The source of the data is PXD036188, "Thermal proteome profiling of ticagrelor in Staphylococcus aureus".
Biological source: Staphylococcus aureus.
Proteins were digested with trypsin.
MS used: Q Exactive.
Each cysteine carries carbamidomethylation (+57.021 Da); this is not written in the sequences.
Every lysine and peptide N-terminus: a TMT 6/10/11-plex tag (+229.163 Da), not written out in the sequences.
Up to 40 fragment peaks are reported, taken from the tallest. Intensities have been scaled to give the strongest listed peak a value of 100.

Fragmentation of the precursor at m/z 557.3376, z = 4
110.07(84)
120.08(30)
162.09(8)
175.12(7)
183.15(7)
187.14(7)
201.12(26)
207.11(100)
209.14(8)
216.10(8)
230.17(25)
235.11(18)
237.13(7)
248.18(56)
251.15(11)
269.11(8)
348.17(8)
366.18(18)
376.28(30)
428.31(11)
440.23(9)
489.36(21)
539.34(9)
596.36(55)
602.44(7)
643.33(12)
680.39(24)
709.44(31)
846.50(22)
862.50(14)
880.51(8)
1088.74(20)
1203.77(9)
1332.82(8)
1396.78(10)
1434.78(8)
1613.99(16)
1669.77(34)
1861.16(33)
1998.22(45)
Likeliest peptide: DLHVSIEDKEILK (0.99)
PTMs: only the fixed ones | Elemental formula: C92[13C]12H175N20[15N]3O29 | Monoisotopic mass: 2225.3240 Da | Bond coverage: 6 of 12 | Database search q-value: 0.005 | Neutral mass: 2225.321 Da
Annotated peaks: y1+ +K 376.28 | y2+ +L 489.36 | y3+ +I 602.44 | y5+ +KE 1088.74 | y6+ +D 1203.77 | y7+ +E 1332.82 | y10-H2O+ 1613.99 | immonium H 110.07 | whole tag 230.17